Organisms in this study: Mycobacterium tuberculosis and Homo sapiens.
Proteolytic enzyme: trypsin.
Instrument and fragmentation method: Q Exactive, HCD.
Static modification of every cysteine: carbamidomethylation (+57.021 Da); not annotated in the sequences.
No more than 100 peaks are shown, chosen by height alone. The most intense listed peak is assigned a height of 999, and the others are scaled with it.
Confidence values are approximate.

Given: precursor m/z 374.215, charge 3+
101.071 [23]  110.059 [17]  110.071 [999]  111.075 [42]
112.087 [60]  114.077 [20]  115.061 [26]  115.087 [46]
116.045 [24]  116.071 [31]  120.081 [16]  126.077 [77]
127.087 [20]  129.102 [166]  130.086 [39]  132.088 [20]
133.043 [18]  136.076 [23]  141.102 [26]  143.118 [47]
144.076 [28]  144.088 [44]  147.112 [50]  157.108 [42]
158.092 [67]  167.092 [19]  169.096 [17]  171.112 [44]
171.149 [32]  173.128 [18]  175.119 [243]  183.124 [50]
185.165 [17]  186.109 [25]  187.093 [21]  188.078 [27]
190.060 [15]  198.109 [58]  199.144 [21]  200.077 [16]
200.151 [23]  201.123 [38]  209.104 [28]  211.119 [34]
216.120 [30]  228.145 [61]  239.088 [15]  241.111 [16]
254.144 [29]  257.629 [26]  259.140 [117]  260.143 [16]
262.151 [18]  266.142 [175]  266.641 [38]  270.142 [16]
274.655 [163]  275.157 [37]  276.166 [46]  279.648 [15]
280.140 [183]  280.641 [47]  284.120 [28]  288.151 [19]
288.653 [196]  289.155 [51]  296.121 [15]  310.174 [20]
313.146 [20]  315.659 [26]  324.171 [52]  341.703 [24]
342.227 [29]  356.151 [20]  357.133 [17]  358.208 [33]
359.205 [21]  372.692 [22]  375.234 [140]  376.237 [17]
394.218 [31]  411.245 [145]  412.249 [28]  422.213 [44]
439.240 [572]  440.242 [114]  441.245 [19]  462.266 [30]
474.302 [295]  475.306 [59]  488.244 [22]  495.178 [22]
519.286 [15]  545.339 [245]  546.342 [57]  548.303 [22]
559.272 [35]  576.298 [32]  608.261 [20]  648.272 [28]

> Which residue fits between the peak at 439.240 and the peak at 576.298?
Observed difference: 137.058. Matching residue: histidine (H). Residue mass: 137.059.

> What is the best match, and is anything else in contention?
#1 RAPNHAVVTR	secure, 99%

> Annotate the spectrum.
175.119,y1 +R
276.166,y2 +T
474.302,y4 +VV
545.339,y5 +A
341.703,y6^2+ +H
228.145,b2 +RA
439.240,b4 +PN
576.298,b5 +H
288.653,b5^2+
324.171,b6^2+ +A
157.108,y1-H2O
158.092,y1-NH3
259.140,y2-NH3
358.208,y3-NH3
211.119,b2-NH3
422.213,b4-NH3
559.272,b5-NH3
279.648,b5-H2O^2+
280.140,b5-NH3^2+
315.659,b6-NH3^2+
200.151,a2
411.245,a4
548.303,a5
141.102,int AP-CO
143.118,int AV-CO
169.096,int AP
171.112,int AV
171.149,int VV-CO
173.128,int VT-CO
199.144,int VV
201.123,int VT
209.104,int HA
110.071,immonium H
112.087,immonium R-NH3
111.075,immonium H 13C
260.143,y2-NH3 13C
280.641,b5-NH3^2+ 13C
289.155,b5^2+ 13C
412.249,a4 13C
440.242,b4 13C
441.245,b4 13C2
475.306,y4 13C
546.342,y5 13C